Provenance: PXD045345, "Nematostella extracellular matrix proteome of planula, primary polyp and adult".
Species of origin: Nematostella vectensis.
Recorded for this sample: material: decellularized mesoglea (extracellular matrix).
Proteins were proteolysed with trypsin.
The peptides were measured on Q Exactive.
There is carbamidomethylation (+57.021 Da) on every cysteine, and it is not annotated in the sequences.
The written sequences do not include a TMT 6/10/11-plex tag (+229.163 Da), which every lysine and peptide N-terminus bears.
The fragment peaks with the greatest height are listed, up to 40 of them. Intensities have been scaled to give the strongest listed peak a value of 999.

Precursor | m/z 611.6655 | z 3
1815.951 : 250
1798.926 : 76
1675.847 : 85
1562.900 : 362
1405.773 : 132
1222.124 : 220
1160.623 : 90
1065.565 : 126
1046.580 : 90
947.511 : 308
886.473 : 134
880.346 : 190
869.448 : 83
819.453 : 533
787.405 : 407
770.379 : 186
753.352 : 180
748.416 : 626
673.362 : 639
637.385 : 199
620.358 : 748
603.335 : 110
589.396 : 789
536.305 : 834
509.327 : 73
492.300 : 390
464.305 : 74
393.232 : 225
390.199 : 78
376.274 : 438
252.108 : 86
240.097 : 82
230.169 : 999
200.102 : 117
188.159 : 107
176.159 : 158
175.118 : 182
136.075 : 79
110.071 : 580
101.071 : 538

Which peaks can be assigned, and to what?
376.274 y1 | 536.305 y2 | 673.362 y3 | 787.405 y4 | 886.473 y5 | 393.232 b1 | 492.300 b2 | 620.358 b3 | 748.416 b4 | 819.453 b5 | 947.511 b6 | 1046.580 b7 | 1160.623 b8 | 770.379 y4-NH3 | 869.448 y5-NH3 | 603.335 b3-NH3 | 464.305 a2 | 200.102 int QA | 252.108 int NH | 101.071 Q immonium | 110.071 H immonium | 136.075 Y immonium | 230.169 whole tag

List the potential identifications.
- YVQQAQVNHCK (0.99)

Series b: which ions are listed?
b1, b2, b3, b4, b5, b6, b7 and b8.

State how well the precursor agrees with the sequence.
The theoretical value, m/z 611.6662, yields a relative error of -1.2 ppm.